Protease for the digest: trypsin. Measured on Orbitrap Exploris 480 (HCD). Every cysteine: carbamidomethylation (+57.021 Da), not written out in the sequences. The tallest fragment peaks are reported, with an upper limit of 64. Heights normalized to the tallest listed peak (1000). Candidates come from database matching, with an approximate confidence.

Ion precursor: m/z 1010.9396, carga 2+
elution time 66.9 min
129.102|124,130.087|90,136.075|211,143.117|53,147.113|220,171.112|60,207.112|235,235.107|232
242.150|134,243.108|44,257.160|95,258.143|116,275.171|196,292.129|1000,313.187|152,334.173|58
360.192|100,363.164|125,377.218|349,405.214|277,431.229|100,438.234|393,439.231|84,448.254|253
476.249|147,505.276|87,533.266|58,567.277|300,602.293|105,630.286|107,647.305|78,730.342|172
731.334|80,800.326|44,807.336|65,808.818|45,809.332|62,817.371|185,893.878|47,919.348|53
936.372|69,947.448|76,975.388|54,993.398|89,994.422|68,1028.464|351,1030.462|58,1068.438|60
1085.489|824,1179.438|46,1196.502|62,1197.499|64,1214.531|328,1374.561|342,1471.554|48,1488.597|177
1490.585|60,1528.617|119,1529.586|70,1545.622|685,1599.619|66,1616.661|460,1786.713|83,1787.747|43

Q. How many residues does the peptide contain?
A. The peptide is 18 residues long.

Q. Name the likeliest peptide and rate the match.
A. AYGLAGNCEGPNSYEYQK (0.99)

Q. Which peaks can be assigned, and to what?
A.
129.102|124 y(1)-H2O+,130.087|90 y(1)-NH3+,136.075|211 imm. Y,143.117|53 internal-GL-CO,147.113|220 y(1)+,171.112|60 internal-GL,207.112|235 a(2)+,235.107|232 b(2)+
242.150|134 internal-GLA,243.108|44 internal-AGN,257.160|95 y(2)-H2O+,258.143|116 y(2)-NH3+,275.171|196 y(2)+,292.129|1000 b(3)+,313.187|152 n/a,334.173|58 internal-YGL
360.192|100 n/a,363.164|125 n/a,377.218|349 a(4)+,405.214|277 b(4)+,431.229|100 n/a,438.234|393 y(3)+,439.231|84 n/a,448.254|253 a(5)+
476.249|147 b(5)+,505.276|87 a(6)+,533.266|58 b(6)+,567.277|300 y(4)+,602.293|105 n/a,630.286|107 b(7)-NH3+,647.305|78 b(7)+,730.342|172 y(5)+
731.334|80 n/a,800.326|44 y(14)-NH3++,807.336|65 b(8)+,808.818|45 n/a,809.332|62 n/a,817.371|185 y(6)+,893.878|47 y(16)++,919.348|53 b(9)-NH3+
936.372|69 n/a,947.448|76 n/a,975.388|54 b(10)-H2O+,993.398|89 b(10)+,994.422|68 n/a,1028.464|351 y(8)+,1030.462|58 n/a,1068.438|60 n/a
1085.489|824 y(9)+,1179.438|46 n/a,1196.502|62 n/a,1197.499|64 y(10)-NH3+,1214.531|328 y(10)+,1374.561|342 y(11)+,1471.554|48 n/a,1488.597|177 y(12)+
1490.585|60 n/a,1528.617|119 n/a,1529.586|70 n/a,1545.622|685 y(13)+,1599.619|66 y(14)-NH3+,1616.661|460 y(14)+,1786.713|83 n/a,1787.747|43 n/a

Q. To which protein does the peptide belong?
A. Conserved hypothetical TPR repeat protein (RL0717, Q1MLE2, Rhizobium johnstonii), residues 77 to 94 (shared; other genes: 14).

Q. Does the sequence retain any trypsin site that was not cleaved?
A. None were missed.

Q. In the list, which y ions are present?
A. y1, y2, y3, y4, y5, y6, y8, y9, y10, y11, y12, y13, y14 and y16.

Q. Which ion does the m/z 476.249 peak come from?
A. Peak m/z 476.249 -> b(5)+: the first 5 residues (AYGLA), charge 1+.